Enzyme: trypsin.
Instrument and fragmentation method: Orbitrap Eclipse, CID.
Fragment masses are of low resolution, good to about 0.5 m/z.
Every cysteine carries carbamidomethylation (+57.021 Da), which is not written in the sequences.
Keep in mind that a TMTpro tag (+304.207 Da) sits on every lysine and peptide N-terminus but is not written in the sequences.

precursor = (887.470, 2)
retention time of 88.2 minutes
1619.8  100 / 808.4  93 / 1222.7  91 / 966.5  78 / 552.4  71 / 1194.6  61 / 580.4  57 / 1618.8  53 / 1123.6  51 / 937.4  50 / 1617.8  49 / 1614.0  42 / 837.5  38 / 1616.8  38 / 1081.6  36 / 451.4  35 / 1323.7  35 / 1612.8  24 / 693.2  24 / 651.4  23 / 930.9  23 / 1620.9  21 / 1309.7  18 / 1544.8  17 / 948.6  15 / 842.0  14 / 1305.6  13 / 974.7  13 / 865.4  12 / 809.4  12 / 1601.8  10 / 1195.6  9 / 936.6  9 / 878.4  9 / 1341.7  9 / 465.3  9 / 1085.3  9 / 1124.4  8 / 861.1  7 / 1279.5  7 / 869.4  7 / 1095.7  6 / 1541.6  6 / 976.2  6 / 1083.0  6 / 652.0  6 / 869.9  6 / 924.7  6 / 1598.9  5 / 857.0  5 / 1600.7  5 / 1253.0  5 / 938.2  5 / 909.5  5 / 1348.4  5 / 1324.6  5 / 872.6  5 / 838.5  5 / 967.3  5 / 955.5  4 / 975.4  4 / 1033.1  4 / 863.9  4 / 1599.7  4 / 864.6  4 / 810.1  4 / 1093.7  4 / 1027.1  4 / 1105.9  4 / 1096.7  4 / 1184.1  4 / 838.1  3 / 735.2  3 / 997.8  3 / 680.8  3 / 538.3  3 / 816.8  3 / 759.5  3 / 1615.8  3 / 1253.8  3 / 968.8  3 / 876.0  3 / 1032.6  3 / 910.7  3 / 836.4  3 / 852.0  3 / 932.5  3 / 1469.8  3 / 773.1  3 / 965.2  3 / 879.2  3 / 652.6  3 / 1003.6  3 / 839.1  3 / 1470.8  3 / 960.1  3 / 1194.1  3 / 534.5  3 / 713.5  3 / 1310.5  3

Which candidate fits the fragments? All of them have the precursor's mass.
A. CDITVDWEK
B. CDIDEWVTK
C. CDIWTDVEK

B, which is CDIDEWVTK.

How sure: 99%
Interpreted peaks: 451.4 = y1 | 552.4 = y2 | 651.4 = y3 | 837.5 = y4 | 966.5 = y5 | 1081.6 = y6 | 1194.6 = y7 | 1309.7 = y8 | 465.3 = b1 | 580.4 = b2 | 693.2 = b3 | 808.4 = b4 | 937.4 = b5 | 1123.6 = b6 | 1222.7 = b7 | 1323.7 = b8 | 948.6 = y5-H2O | 1305.6 = b8-H2O | 878.4 = precursor-H2O^2 | 809.4 = b4 M+1 | 1124.4 = b6 M+1 | 1195.6 = y7 M+1 | 1310.5 = y8 M+1 | 1324.6 = b8 M+1